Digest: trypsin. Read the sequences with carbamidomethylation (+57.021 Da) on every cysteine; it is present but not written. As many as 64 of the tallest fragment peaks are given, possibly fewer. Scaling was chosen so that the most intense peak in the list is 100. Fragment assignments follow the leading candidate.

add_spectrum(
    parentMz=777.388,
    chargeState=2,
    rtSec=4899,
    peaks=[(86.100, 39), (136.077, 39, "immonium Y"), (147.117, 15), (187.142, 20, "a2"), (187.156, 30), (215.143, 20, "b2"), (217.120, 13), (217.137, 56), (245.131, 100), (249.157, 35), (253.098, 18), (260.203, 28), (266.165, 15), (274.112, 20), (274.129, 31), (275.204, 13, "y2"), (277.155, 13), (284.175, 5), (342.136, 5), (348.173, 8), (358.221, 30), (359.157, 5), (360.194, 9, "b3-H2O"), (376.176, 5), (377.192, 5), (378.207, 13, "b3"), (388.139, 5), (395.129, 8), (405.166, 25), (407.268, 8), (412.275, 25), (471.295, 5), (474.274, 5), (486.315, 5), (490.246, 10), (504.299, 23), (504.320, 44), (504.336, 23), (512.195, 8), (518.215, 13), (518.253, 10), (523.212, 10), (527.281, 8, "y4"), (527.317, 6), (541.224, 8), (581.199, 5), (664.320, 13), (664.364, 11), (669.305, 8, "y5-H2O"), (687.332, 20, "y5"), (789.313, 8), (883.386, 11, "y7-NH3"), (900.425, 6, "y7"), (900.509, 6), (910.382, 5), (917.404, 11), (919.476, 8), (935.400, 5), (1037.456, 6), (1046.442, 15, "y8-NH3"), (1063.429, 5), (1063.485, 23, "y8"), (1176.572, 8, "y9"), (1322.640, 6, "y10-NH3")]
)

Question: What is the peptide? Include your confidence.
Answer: TLYIYNVCDHKK (confidence 0.99)

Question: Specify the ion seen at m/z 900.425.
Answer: The peak at m/z 900.425 is assigned to y7, which represents the last 7 residues (NVCDHKK), charge 1+.

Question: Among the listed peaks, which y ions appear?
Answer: y2, y4, y5, y7, y8 and y9.